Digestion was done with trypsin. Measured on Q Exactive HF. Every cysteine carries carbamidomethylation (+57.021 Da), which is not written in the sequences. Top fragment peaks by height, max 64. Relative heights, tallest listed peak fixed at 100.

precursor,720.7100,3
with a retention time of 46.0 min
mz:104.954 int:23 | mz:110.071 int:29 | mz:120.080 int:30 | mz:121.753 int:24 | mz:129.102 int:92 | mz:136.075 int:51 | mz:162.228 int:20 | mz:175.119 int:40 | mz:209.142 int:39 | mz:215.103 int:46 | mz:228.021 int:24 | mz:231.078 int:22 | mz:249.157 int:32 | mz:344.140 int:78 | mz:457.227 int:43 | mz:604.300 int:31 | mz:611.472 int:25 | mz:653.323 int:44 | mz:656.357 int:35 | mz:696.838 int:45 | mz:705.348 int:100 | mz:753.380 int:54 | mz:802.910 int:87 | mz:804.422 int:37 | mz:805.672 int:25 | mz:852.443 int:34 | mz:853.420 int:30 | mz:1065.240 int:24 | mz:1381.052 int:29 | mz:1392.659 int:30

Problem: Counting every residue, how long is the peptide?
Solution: Length: 20 residues.

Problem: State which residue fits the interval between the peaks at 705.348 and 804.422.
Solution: gap=99.074; residue=valine (V); residue mass=99.068

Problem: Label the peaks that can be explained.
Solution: 175.119: y1, 604.300: y5, 705.348: y6, 804.422: y7, 653.323: y12^2, 1392.659: y13, 696.838: y13^2, 753.380: y14^2, 802.910: y15^2, 852.443: y16^2, 215.103: b2, 344.140: b3, 457.227: b4

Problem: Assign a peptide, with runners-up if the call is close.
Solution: VDEIVVLSGDNSKVTSEVNR
Reliability: 99%

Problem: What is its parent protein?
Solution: Flotillin-2 (FLOT2, Q14254), residues 378 to 397.